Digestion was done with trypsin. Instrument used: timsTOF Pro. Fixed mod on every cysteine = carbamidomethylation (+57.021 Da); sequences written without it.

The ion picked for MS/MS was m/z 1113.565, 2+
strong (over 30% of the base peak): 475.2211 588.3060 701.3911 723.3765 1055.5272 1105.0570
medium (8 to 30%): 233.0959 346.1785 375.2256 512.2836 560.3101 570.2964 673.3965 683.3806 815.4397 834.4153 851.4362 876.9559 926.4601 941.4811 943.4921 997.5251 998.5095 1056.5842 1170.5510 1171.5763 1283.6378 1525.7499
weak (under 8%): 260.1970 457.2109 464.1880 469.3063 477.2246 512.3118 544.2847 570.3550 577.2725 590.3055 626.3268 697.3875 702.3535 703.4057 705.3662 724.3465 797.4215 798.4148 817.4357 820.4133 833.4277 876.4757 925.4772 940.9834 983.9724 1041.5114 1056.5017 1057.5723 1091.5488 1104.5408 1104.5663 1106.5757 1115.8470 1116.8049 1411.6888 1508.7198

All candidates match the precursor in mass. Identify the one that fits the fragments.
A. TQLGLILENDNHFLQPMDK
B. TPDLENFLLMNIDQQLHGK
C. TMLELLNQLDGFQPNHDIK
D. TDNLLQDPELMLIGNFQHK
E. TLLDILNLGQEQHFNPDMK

Pick C, TMLELLNQLDGFQPNHDIK. b and y ions matched: 0 for A, 0 for B, 24 for C, 1 for D and 0 for E.

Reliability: 0.99
Peaks accounted for: 723.3765 = y6, 588.3060 = b5, 1055.5272 = y9, 701.3911 = b6, 475.2211 = b4, 1105.0570 = prec-NH3^2, 1170.5510 = y10, 943.4921 = b8, 570.2964 = b5-H2O, 834.4153 = y7-NH3, 851.4362 = y7, 560.3101 = a5, 346.1785 = b3, 375.2256 = y3, 997.5251 = y17^2, 998.5095 = y8, 1283.6378 = y11, 233.0959 = b2, 1056.5842 = b9, 512.2836 = y4, 683.3806 = b6-H2O, 815.4397 = b7, 926.4601 = b16^2, 941.4811 = y16^2 isotope, 1525.7499 = y13, 673.3965 = a6, 798.4148 = b7-NH3, 477.2246 = int QPNH, 260.1970 = y2, 1104.5663 = prec-H2O^2, 1411.6888 = y12, 833.4277 = y7-H2O, 577.2725 = y10-NH3^2, 457.2109 = b4-H2O, 797.4215 = b7-H2O, 940.9834 = y16^2, 626.3268 = y5, 925.4772 = b8-H2O, 464.1880 = int PNHD, 705.3662 = y6-H2O, 469.3063 = int LELL, 983.9724 = b17^2, 1508.7198 = y13-NH3